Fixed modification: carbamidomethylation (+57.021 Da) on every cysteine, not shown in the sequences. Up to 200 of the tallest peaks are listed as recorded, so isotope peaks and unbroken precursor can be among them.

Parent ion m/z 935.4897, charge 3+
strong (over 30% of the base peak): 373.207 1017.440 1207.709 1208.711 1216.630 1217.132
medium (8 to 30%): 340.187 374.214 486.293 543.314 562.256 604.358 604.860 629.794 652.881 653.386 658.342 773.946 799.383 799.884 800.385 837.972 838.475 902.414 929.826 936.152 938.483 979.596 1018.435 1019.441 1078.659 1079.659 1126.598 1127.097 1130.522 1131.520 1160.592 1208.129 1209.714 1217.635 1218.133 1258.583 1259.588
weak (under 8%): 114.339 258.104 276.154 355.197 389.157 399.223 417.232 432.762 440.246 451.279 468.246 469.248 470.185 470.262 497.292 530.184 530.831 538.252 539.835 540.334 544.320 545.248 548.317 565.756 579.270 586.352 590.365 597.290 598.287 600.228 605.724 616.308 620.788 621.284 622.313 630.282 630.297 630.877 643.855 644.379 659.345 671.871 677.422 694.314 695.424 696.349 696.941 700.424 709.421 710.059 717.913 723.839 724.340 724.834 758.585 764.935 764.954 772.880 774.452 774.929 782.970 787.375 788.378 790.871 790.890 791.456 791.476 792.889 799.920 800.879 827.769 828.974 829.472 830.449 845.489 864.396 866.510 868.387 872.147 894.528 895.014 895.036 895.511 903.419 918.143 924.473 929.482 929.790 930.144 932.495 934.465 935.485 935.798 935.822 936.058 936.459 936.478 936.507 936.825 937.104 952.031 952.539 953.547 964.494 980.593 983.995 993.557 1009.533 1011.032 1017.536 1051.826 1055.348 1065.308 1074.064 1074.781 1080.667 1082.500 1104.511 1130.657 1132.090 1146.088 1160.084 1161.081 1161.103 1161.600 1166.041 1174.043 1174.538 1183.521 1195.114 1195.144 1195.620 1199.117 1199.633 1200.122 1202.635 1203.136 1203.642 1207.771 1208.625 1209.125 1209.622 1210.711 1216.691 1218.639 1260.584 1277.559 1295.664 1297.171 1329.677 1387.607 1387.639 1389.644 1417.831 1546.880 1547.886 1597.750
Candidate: LTTTPRPVIVEPLEQLDDEDGLPEK [99%]
Formula: C123H202N30O44
Mass error: -0.7 ppm
Matched intensity: 67%
Cleavages seen: 20 of 24
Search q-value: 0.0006
Protein's organism: Homo sapiens
Neutral mass: 2803.447 Da
Termini: one end was not made by the enzyme
Order taken from the database: L1-T2, R6-V8
Matched peaks: 276.15 (y2), 373.21 (y3), 486.29 (y4), 543.31 (y5), 658.34 (y6), 787.38 (y7), 902.41 (y8), 1017.44 (y9), 1130.52 (y10), 565.76 (y10 2+), 1258.58 (y11), 629.79 (y11 2+), 1387.64 (y12), 694.31 (y12 2+), 1597.75 (y14), 799.38 (y14 2+), 1146.09 (y20 2+), 1295.66 (y23 2+), 417.23 (b4), 866.51 (b8), 979.60 (b9), 1078.66 (b10), 539.84 (b10 2+), 1207.71 (b11), 604.36 (b11 2+), 652.88 (b12 2+), 1417.83 (b13), 709.42 (b13 2+), 1546.88 (b14), 773.95 (b14 2+), 837.97 (b15 2+), 894.53 (b16 2+), 952.03 (b17 2+), 1009.53 (b18 2+), 1074.06 (b19 2+), 1160.08 (b21 2+), 1216.63 (b22 2+), 1329.68 (b24 2+), 355.20 (y3-H2O), 620.79 (y11-H2O 2+), 621.28 (y11-NH3 2+), 790.87 (y14-NH3 2+), 399.22 (b4-H2O), 530.83 (b10-H2O 2+), 644.38 (b12-NH3 2+), 700.42 (b13-H2O 2+), 764.94 (b14-H2O 2+), 828.97 (b15-H2O 2+), 829.47 (b15-NH3 2+), 1208.13 (b22-NH3 2+), 929.48 (precursor-H2O 3+), 929.83 (precursor-NH3 3+), 935.49 (precursor 3+), 340.19 (int(EPL)), 468.25 (int(PLEQ)), 374.21 (y3 M+1), 469.25 (int(PLEQ) M+1), 540.33 (b10 2+ M+1), 544.32 (y5 M+1), 604.86 (b11 2+ M+1), 630.30 (y11 2+ M+1), 653.39 (b12 2+ M+1), 659.35 (y6 M+1), 774.45 (b14 2+ M+1), 788.38 (y7 M+1), 799.88 (y14 2+ M+1), 800.39 (y14 2+ M+2), 838.48 (b15 2+ M+1), 895.04 (b16 2+ M+1), 903.42 (y8 M+1), 935.82 (precursor 3+ M+1), 936.15 (precursor 3+ M+2), 936.48 (precursor 3+ M+3), 952.54 (b17 2+ M+1), 980.59 (b9 M+1), 1018.44 (y9 M+1), 1019.44 (y9 M+2), 1079.66 (b10 M+1), 1080.67 (b10 M+2), 1131.52 (y10 M+1), 1160.59 (b21 2+ M+1), 1161.10 (b21 2+ M+2), 1161.60 (b21 2+ M+3), 1208.63 (b22-NH3 2+ M+1), 1209.13 (b22-NH3 2+ M+2), 1209.62 (b22-NH3 2+ M+3), 1217.13 (b22 2+ M+1), 1217.64 (b22 2+ M+2), 1218.13 (b22 2+ M+3), 1259.59 (y11 M+1), 1260.58 (y11 M+2), 1547.89 (b14 M+1)

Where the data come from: Source species: Homo sapiens. The digesting enzyme was trypsin.